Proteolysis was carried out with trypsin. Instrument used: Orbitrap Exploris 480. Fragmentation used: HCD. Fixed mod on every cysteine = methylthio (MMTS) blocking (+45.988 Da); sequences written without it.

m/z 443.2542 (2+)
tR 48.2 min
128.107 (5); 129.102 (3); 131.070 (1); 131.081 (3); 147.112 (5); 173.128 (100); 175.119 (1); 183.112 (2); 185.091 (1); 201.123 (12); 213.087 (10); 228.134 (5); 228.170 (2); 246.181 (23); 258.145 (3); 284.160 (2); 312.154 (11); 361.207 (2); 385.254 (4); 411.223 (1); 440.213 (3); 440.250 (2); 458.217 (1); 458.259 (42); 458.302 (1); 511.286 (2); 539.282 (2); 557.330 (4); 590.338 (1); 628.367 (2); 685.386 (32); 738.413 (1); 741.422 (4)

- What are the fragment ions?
  m/z 147.112: y1 +K
m/z 246.181: y2 +V
m/z 361.207: y3 +D
m/z 458.259: y4 +P
m/z 557.330: y5 +V
m/z 628.367: y6 +A
m/z 685.386: y7 +G
m/z 201.123: b2 +SI
m/z 258.145: b3 +G
m/z 129.102: y1-H2O
m/z 228.170: y2-H2O
m/z 440.250: y4-H2O
m/z 183.112: b2-H2O
m/z 173.128: a2
m/z 185.091: internal PD-CO
m/z 213.087: internal PD
m/z 228.134: internal GAV
m/z 312.154: internal VPD
m/z 411.223: internal VPDV

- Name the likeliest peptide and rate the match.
  * SIGAVPDVK: 99%